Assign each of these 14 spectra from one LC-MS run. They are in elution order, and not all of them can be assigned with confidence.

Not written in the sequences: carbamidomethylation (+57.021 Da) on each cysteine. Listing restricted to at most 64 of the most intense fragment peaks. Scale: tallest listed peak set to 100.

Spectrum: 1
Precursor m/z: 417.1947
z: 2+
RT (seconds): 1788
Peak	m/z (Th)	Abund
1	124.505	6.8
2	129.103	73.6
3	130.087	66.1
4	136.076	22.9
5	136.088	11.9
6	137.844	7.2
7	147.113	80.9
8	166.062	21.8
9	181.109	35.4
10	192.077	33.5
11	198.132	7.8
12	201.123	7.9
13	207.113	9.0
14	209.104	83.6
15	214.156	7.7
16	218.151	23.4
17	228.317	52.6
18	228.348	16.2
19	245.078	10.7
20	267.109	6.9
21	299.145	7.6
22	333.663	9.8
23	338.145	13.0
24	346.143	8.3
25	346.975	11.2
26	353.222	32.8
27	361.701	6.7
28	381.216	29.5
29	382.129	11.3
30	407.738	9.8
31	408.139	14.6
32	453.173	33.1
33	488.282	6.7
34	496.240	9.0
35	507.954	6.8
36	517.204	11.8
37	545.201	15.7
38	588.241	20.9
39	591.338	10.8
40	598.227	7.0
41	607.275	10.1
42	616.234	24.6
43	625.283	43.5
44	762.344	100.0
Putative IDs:
1. AHEDYAK (confidence 99%)
Calculated mass: 832.3715 Da
Bonds covered: 6 of 6
Species: Kingella kingae
Fragment annotation: 147.113 is y1+ | 218.151 is y2+ | 381.216 is y3+ | 496.240 is y4+ | 625.283 is y5+ | 762.344 is y6+ | 209.104 is b2+ | 338.145 is b3+ | 453.173 is b4+ | 616.234 is b5+ | 129.103 is y1-H2O+ | 130.087 is y1-NH3+ | 201.123 is y2-NH3+ | 607.275 is y5-H2O+ | 598.227 is b5-H2O+ | 181.109 is a2+ | 588.241 is a5+ | 245.078 is internal ED | 267.109 is internal HE | 408.139 is internal EDY | 545.201 is internal HEDY | 136.076 is immonium Y

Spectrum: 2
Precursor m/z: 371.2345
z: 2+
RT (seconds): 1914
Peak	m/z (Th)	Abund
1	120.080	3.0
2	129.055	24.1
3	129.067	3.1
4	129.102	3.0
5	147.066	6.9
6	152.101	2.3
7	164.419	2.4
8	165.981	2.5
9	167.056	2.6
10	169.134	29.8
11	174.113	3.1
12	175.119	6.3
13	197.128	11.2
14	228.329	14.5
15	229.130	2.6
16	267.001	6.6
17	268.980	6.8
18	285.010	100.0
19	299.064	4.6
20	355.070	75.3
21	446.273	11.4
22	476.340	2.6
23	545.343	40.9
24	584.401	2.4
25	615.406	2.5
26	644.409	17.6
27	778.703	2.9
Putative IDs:
1. PVVTVAR (confidence 98%)
Calculated mass: 740.4545 Da
Bonds covered: 4 of 6
Species: Kingella kingae
Fragment annotation: 175.119 is y1+ | 446.273 is y4+ | 545.343 is y5+ | 644.409 is y6+ | 197.128 is b2+ | 229.130 is y2-NH3+ | 169.134 is a2+

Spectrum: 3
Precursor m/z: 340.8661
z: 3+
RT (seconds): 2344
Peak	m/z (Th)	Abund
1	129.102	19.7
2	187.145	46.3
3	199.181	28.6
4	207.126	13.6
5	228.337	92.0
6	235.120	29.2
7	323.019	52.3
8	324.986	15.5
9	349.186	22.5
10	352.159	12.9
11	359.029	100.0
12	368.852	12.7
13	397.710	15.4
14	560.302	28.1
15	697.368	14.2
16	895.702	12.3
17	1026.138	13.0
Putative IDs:
1. LLPHLNEGK (confidence 90%)
Calculated mass: 1019.5764 Da
Bonds covered: 3 of 8
Species: Kingella kingae
Fragment annotation: 560.302 is y5+ | 697.368 is y6+ | 349.186 is y6++ | 397.710 is y7++ | 129.102 is y1-H2O+ | 199.181 is a2+

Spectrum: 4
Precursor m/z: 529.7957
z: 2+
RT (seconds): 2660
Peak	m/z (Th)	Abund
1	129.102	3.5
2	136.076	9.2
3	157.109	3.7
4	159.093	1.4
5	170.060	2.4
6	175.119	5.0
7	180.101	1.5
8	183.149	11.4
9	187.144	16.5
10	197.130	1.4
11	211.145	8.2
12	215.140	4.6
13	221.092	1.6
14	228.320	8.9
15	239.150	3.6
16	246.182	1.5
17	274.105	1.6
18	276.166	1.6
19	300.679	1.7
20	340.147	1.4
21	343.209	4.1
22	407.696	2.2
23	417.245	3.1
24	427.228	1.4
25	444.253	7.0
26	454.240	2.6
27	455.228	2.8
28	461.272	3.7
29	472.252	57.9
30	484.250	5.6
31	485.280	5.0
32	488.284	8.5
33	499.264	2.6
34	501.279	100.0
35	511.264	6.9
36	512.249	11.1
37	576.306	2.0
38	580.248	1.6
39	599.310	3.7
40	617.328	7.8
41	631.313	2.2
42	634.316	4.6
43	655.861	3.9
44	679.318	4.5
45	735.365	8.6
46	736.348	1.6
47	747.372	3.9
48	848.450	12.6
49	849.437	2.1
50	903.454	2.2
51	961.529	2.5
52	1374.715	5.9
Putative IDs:
1. PLLTAGTETR (confidence 90%)
Calculated mass: 1057.5768 Da
Bonds covered: 6 of 9
Fragment annotation: 175.119 is y1+ | 276.166 is y2+ | 634.316 is y6+ | 735.365 is y7+ | 848.450 is y8+ | 961.529 is y9+ | 211.145 is b2+ | 157.109 is y1-H2O+ | 183.149 is a2+

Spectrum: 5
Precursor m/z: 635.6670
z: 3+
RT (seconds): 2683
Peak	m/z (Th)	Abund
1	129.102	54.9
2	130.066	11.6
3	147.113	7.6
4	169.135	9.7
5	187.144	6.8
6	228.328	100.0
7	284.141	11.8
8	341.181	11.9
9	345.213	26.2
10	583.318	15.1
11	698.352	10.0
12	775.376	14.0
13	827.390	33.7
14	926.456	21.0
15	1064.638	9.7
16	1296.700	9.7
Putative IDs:
1. LNKPVGSPWVEDTHPTK (confidence 90%)
Calculated mass: 1903.9792 Da
Bonds covered: 7 of 16
Species: Kingella kingae
Fragment annotation: 147.113 is y1+ | 345.213 is y3+ | 583.318 is y5+ | 698.352 is y6+ | 827.390 is y7+ | 926.456 is y8+ | 775.376 is y14++ | 129.102 is y1-H2O+ | 341.181 is internal PVGS

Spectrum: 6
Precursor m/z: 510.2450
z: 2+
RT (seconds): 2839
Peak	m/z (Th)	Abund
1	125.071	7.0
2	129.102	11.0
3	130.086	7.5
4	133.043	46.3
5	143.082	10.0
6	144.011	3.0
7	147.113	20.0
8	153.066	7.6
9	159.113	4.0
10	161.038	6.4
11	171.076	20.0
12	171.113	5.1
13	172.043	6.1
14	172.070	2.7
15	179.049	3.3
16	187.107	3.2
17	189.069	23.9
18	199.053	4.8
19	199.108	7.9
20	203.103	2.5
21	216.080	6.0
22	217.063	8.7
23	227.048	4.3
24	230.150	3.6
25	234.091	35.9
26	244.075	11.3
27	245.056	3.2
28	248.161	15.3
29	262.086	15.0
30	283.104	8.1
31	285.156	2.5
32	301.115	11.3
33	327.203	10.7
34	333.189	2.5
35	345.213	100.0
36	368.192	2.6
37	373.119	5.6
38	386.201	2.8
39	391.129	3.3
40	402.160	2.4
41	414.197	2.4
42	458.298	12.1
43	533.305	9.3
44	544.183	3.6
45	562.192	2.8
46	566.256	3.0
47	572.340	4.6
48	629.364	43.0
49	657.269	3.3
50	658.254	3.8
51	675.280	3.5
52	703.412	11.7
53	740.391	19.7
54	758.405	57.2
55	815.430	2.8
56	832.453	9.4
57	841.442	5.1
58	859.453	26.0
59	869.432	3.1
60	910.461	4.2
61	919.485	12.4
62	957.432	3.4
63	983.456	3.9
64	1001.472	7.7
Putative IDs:
1. CTEGNLPTK (confidence 99%)
Calculated mass: 1018.4753 Da
Bonds covered: 8 of 8
Species: Kingella kingae
Fragment annotation: 147.113 is y1+ | 248.161 is y2+ | 345.213 is y3+ | 458.298 is y4+ | 572.340 is y5+ | 629.364 is y6+ | 758.405 is y7+ | 859.453 is y8+ | 262.086 is b2+ | 391.129 is b3+ | 562.192 is b5+ | 675.280 is b6+ | 129.102 is y1-H2O+ | 130.086 is y1-NH3+ | 230.150 is y2-H2O+ | 327.203 is y3-H2O+ | 740.391 is y7-H2O+ | 841.442 is y8-H2O+ | 244.075 is b2-H2O+ | 373.119 is b3-H2O+ | 544.183 is b5-H2O+ | 657.269 is b6-H2O+ | 658.254 is b6-NH3+ | 133.043 is a1+ | 234.091 is a2+ | 171.113 is internal PT-CO | 172.070 is internal GN | 199.108 is internal PT | 283.104 is internal EGN-H2O | 285.156 is internal GNL | 301.115 is internal EGN | 402.160 is internal TEGN | 414.197 is internal EGNL

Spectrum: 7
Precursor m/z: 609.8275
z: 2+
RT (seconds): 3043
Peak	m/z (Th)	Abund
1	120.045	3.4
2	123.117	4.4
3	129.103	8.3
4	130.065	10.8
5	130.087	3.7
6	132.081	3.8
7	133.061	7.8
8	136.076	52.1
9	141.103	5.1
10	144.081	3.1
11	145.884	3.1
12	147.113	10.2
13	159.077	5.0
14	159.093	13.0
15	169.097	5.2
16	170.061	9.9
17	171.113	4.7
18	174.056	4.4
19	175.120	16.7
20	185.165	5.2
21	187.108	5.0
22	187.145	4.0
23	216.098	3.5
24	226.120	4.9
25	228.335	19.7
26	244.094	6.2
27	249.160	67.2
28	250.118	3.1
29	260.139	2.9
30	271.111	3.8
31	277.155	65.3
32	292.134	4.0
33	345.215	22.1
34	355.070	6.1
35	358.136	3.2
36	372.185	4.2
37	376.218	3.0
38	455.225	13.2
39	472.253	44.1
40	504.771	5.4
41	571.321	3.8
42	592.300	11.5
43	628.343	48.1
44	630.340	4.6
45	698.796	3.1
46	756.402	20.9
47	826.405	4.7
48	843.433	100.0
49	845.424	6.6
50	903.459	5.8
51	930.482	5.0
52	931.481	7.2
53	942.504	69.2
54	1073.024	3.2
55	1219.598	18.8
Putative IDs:
1. YLVSQGVPAER (confidence 99%)
Calculated mass: 1217.6404 Da
Bonds covered: 7 of 10
Species: Kingella kingae
Fragment annotation: 175.120 is y1+ | 472.253 is y4+ | 571.321 is y5+ | 628.343 is y6+ | 756.402 is y7+ | 843.433 is y8+ | 942.504 is y9+ | 277.155 is b2+ | 455.225 is y4-NH3+ | 826.405 is y8-NH3+ | 249.160 is a2+ | 141.103 is internal PA-CO | 169.097 is internal PA | 187.108 is internal VS | 216.098 is internal SQ | 372.185 is internal VSQG | 136.076 is immonium Y

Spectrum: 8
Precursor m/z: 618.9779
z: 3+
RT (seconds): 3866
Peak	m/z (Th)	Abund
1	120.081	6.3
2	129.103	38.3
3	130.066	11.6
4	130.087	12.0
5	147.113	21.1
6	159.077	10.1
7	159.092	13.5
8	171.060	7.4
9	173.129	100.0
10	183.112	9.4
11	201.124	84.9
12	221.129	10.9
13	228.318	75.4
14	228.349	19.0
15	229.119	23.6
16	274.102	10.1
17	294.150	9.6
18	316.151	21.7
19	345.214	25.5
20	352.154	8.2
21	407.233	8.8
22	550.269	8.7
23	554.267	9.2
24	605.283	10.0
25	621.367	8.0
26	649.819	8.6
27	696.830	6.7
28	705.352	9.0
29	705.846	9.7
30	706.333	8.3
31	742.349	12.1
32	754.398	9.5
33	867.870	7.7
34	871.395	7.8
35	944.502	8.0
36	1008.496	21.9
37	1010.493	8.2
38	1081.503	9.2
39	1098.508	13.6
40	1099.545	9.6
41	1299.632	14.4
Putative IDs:
1. SLDIQSLNLEHQENSK (confidence 99%)
Calculated mass: 1853.9119 Da
Bonds covered: 8 of 15
Fragment annotation: 147.113 is y1+ | 605.283 is y5+ | 742.349 is y6+ | 871.395 is y7+ | 1098.508 is y9+ | 649.819 is y11++ | 201.124 is b2+ | 316.151 is b3+ | 129.103 is y1-H2O+ | 130.087 is y1-NH3+ | 1081.503 is y9-NH3+ | 183.112 is b2-H2O+ | 173.129 is a2+ | 229.119 is internal LD

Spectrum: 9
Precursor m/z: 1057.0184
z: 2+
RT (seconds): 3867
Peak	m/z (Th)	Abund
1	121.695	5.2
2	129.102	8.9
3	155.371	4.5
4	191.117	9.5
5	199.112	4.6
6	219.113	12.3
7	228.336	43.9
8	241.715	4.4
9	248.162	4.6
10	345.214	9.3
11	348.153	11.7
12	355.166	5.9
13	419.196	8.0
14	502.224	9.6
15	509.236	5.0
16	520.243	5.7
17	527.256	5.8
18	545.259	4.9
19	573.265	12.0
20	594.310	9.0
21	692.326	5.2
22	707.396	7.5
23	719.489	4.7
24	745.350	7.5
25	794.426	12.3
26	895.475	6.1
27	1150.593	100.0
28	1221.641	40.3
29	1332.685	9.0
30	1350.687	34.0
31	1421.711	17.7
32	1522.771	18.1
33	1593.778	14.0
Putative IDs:
1. AFEATATAEAPSATSLGTTSTK (confidence 99%)
Calculated mass: 2112.0223 Da
Bonds covered: 14 of 21
Fragment annotation: 248.162 is y2+ | 594.310 is y6+ | 707.396 is y7+ | 794.426 is y8+ | 895.475 is y9+ | 1150.593 is y12+ | 1221.641 is y13+ | 1350.687 is y14+ | 1421.711 is y15+ | 1522.771 is y16+ | 1593.778 is y17+ | 219.113 is b2+ | 348.153 is b3+ | 419.196 is b4+ | 520.243 is b5+ | 692.326 is b7+ | 129.102 is y1-H2O+ | 1332.685 is y14-H2O+ | 502.224 is b5-H2O+ | 573.265 is b6-H2O+ | 745.350 is b8-H2O+ | 191.117 is a2+

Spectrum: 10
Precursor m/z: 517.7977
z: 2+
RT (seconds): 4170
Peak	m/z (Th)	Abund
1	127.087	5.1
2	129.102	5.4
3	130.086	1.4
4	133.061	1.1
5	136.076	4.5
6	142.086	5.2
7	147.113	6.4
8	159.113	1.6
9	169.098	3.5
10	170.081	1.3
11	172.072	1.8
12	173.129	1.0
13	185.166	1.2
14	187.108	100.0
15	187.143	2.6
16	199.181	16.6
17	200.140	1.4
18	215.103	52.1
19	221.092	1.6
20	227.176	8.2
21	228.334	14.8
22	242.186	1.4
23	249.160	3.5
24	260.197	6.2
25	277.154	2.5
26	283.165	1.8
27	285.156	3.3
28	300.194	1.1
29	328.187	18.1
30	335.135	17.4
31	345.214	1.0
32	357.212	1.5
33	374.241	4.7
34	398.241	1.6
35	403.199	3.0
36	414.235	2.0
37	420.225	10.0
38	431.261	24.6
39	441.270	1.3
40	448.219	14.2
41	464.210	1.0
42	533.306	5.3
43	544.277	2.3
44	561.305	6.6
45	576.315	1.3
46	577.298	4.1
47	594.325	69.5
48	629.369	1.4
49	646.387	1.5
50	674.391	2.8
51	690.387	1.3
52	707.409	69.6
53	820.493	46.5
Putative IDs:
1. DVILYGNIK (confidence 99%)
Calculated mass: 1033.5808 Da
Bonds covered: 7 of 8
Fragment annotation: 147.113 is y1+ | 260.197 is y2+ | 374.241 is y3+ | 431.261 is y4+ | 594.325 is y5+ | 707.409 is y6+ | 820.493 is y7+ | 215.103 is b2+ | 328.187 is b3+ | 441.270 is b4+ | 129.102 is y1-H2O+ | 130.086 is y1-NH3+ | 242.186 is y2-H2O+ | 357.212 is y3-NH3+ | 414.235 is y4-NH3+ | 577.298 is y5-NH3+ | 690.387 is y6-NH3+ | 187.108 is a2+ | 300.194 is a3+ | 172.072 is internal GN | 199.181 is internal IL-CO | 221.092 is internal YG | 227.176 is internal IL | 249.160 is internal LY-CO | 277.154 is internal LY | 285.156 is internal GNI | 335.135 is internal YGN | 448.219 is internal LYGN | 136.076 is immonium Y

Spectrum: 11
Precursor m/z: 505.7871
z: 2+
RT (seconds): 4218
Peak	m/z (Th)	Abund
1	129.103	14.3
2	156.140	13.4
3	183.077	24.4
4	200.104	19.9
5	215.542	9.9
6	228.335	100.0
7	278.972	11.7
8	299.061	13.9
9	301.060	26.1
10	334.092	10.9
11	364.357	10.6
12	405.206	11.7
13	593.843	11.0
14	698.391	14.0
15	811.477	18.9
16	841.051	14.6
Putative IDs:
1. AQIYQFLK (confidence 75%)
2. something unlisted (confidence 25%)
Fragment annotation: 698.391 is y5+ | 811.477 is y6+ | 200.104 is b2+ | 129.103 is y1-H2O+ | 183.077 is b2-NH3+

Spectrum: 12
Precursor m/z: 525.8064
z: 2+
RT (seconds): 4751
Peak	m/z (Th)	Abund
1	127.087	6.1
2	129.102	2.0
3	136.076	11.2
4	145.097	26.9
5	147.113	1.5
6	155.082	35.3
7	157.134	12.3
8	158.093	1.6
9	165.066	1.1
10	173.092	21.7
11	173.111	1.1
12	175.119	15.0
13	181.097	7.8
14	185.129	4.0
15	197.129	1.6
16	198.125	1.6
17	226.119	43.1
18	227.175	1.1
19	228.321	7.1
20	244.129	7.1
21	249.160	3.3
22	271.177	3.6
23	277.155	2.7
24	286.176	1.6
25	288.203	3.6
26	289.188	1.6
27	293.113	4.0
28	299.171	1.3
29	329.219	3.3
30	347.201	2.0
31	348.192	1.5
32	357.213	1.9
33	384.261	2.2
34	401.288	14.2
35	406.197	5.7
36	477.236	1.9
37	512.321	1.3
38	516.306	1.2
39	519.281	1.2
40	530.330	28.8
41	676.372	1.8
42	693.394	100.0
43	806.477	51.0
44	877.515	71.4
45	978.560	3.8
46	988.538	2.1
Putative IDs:
1. ATALYELLR isolated at M+1 (confidence 99%)
Calculated mass: 1048.5917 Da
Bonds covered: 8 of 8
Species: Kingella kingae
Fragment annotation: 175.119 is y1+ | 288.203 is y2+ | 401.288 is y3+ | 530.330 is y4+ | 693.394 is y5+ | 347.201 is y5++ | 806.477 is y6+ | 877.515 is y7+ | 978.560 is y8+ | 173.092 is b2+ | 244.129 is b3+ | 357.213 is b4+ | 158.093 is y1-NH3+ | 271.177 is y2-NH3+ | 384.261 is y3-NH3+ | 512.321 is y4-H2O+ | 676.372 is y5-NH3+ | 155.082 is b2-H2O+ | 226.119 is b3-H2O+ | 145.097 is a2+ | 329.219 is a4+ | 157.134 is internal AL-CO | 185.129 is internal AL | 227.175 is internal LL | 249.160 is internal LY-CO | 277.155 is internal LY | 286.176 is internal TAL | 293.113 is internal YE | 348.192 is internal ALY | 406.197 is internal LYE | 477.236 is internal ALYE | 519.281 is internal LYEL | 136.076 is immonium Y

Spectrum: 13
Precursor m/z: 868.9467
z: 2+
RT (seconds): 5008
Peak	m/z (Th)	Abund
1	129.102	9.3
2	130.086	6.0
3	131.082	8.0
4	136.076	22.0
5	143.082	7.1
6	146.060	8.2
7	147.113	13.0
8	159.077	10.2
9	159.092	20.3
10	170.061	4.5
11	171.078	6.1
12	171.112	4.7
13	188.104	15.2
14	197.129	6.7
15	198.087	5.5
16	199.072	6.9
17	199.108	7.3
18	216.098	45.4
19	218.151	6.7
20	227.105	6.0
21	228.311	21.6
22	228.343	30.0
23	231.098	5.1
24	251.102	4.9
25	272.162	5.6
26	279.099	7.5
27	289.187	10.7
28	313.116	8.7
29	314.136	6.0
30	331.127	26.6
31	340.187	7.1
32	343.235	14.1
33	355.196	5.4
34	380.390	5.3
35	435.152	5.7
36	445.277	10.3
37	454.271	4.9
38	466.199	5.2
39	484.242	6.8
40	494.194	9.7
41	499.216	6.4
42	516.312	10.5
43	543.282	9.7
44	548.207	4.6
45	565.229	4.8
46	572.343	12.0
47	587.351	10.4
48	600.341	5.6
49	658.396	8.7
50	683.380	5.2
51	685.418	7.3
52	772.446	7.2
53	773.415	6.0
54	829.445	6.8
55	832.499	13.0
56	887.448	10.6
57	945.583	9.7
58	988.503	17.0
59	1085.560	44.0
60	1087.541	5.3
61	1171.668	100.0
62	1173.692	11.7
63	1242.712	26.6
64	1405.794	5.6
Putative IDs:
1. NTDYAPEIFLTQPVK isolated at M+1 (confidence 99%)
Calculated mass: 1734.8829 Da
Bonds covered: 10 of 14
Species: Kingella kingae
Fragment annotation: 147.113 is y1+ | 343.235 is y3+ | 572.343 is y5+ | 685.418 is y6+ | 832.499 is y7+ | 945.583 is y8+ | 1171.668 is y10+ | 1242.712 is y11+ | 1405.794 is y12+ | 216.098 is b2+ | 331.127 is b3+ | 494.194 is b4+ | 565.229 is b5+ | 129.102 is y1-H2O+ | 130.086 is y1-NH3+ | 454.271 is y4-NH3+ | 198.087 is b2-H2O+ | 199.072 is b2-NH3+ | 313.116 is b3-H2O+ | 548.207 is b5-NH3+ | 188.104 is a2+ | 466.199 is a4+ | 197.129 is internal PV | 199.108 is internal PE-CO | 227.105 is internal PE | 251.102 is internal DY-CO | 279.099 is internal DY | 340.187 is internal PEI | 600.341 is internal PEIFL | 136.076 is immonium Y

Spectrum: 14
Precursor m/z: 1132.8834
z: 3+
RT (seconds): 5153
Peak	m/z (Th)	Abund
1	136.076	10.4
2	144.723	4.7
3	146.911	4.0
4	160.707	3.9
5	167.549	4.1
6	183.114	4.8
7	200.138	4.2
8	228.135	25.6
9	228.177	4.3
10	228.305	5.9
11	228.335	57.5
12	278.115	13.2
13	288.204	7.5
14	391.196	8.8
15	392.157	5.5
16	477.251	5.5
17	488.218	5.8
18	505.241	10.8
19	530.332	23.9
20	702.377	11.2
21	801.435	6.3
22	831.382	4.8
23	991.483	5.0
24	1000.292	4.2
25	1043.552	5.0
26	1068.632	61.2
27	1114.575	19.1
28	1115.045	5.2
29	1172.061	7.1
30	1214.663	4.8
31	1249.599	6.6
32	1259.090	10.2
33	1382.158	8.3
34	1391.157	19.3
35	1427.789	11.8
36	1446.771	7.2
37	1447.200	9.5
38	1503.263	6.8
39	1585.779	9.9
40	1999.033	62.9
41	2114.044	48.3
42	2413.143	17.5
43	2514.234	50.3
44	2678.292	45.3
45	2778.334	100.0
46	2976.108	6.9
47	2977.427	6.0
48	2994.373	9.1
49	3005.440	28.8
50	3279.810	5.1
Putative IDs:
1. LNYNITYTANNN[+0.9840]GRGEGDITGLNQVGDIELR isolated at M+1 (confidence 70%)
2. LNYNITYTAN[+0.9840]NNGRGEGDITGLNQVGDIELR isolated at M+1 (confidence 10%)
3. LNYNITYTANN[+0.9840]NGRGEGDITGLNQVGDIELR isolated at M+1 (confidence 10%)
Species: Kingella kingae
Fragment annotation, taking the likeliest candidate: 288.204 is y2+ | 530.332 is y4+ | 702.377 is y6+ | 801.435 is y7+ | 1043.552 is y9+ | 1427.789 is y13+ | 1999.033 is y19+ | 2114.044 is y20+ | 2413.143 is y23+ | 2514.234 is y24+ | 2778.334 is y26+ | 3005.440 is y28+ | 228.135 is b2+ | 391.196 is b3+ | 505.241 is b4+ | 991.483 is y19-NH3++ | 488.218 is b4-NH3+ | 200.138 is a2+ | 278.115 is internal NY | 392.157 is internal NYN | 136.076 is immonium Y

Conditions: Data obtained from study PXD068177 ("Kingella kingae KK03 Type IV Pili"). Taxon: Kingella kingae PYKK081. The sample: strain: KK03; genotype: wild type; material: purified type IV pili; medium: chocolate agar. The protein sample was treated with trypsin for digestion. MS used: Orbitrap Exploris 480.